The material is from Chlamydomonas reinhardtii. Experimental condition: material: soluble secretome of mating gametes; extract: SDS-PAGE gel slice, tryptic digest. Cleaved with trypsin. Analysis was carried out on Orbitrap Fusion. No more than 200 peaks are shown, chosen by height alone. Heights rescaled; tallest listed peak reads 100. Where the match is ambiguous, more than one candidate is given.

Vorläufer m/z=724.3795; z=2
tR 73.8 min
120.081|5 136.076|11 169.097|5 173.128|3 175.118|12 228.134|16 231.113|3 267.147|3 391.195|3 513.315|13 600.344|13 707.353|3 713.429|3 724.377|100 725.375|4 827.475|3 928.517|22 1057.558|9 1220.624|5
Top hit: INYETNLSPAAVR
Est. probability: 99%
Close rivals: none
PTMs: none
Elemental formula: C63H102N18O21
Monoisotopic mass: 1446.7467 Da
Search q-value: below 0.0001
Protein's organism: Chlamydomonas reinhardtii
Measured neutral mass: 1446.744 Da
Order taken from the database: I1-N2, P9-V12
Annotated peaks:
724.38: precursor(2+)
928.52: y9
228.13: b2
600.34: y6
513.32: y5
175.12: y1
136.08: immonium Y
1057.56: y10
169.10: int PA
1220.62: y11
827.48: y8
713.43: y7
391.20: b3